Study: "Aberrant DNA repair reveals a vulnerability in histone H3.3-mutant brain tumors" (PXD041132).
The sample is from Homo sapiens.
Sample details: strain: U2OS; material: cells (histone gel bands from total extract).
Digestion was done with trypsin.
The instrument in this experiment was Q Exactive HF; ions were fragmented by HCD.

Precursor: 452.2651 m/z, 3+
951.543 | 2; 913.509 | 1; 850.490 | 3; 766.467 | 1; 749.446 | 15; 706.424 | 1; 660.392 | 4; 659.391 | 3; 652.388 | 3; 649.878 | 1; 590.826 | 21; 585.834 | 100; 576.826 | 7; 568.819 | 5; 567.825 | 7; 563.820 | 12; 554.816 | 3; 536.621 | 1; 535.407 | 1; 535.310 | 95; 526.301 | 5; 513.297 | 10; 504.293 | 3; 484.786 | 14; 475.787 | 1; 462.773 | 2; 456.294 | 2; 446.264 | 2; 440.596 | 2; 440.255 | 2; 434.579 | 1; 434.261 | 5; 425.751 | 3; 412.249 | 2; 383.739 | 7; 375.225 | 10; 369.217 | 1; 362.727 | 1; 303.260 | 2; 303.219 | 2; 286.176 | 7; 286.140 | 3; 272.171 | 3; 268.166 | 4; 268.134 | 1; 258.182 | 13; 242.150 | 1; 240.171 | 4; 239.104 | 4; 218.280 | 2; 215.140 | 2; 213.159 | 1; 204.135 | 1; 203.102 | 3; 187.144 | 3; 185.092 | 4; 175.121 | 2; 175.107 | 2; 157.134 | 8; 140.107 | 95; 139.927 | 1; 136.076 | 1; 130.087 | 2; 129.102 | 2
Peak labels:
y1 +R	175.121
y2 +P	272.171
y3 +K[+56.0262]	456.294
y6 +PGR	766.467
y6^2	383.739
y7^2 +T	434.261
y8^2 +T	484.786
y9^2 +T	535.310
y10^2 +T	585.834
b2 +K[+56.0262]T	286.176
y5-17	652.388
y6-17	749.446
y6-17^2	375.225
y7-17	850.490
y7-17^2	425.751
y8-17	951.543
y9-18^2	526.301
y10-18^2	576.826
b2-18	268.166
b3-18	369.217
a1	157.134
a2	258.182
precursor-18^3	446.264
int(TT-28)	175.107
int(TT-18)	185.092
int(TT)	203.102
Interpretation: K[+56.0262]TTTTPGRK[+56.0262]PR 85%
Elemental formula: C58H103N19O18
Calculated mass: 1353.7728 Da
Error: +0.5 ppm
Cleavages seen: 8 of 10
Protein match: High mobility group protein HMG-I/HMG-Y (HMGA1, P17096)
Location: 74-84
Organism: Homo sapiens
Neutral mass: 1353.773 Da
Order not shown by the fragments: P6-R8